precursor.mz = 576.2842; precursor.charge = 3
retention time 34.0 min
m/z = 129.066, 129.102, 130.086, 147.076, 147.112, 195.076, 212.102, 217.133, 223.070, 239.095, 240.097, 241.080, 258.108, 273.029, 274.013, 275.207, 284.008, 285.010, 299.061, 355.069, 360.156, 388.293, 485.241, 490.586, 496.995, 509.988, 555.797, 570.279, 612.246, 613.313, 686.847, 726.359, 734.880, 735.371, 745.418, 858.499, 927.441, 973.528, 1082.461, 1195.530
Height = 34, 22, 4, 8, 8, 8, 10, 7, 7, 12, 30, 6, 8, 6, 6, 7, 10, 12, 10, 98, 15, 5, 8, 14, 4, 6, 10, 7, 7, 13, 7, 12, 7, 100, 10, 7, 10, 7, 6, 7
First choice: EQPFN[Deamidated]HDINNELKK
Reliability: near certain, 99%
Chemical formula: C75H115N21O26 | Mass error: -0.8 ppm | Bond coverage: 10 of 13 | Protein: Inactive peptidyl-prolyl cis-trans isomerase FKBP6 (FKBP6, O75344) | Taxon: Homo sapiens | Measured neutral mass: 1725.831 Da
Explained peaks:
| m/z | ion |
|---|---|
| 129.102 | y1-H2O |
| 130.086 | y1-NH3 |
| 147.112 | y1 |
| 240.097 | b2-H2O |
| 241.080 | b2-NH3 |
| 258.108 | b2 |
| 275.207 | y2 |
| 360.156 | int PFN[Deamidated] |
| 388.293 | y3 |
| 490.586 | y12+++ |
| 555.797 | y9++ |
| 570.279 | precursor-H2O+++ |
| 613.313 | y10++ |
| 686.847 | y11++ |
| 726.359 | y12-H2O++ |
| 735.371 | y12++ |
| 745.418 | y6 |
| 858.499 | y7 |
| 973.528 | y8 |

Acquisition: Species of origin: Homo sapiens. Digestion protease: trypsin. The peptide ions were fragmented by HCD.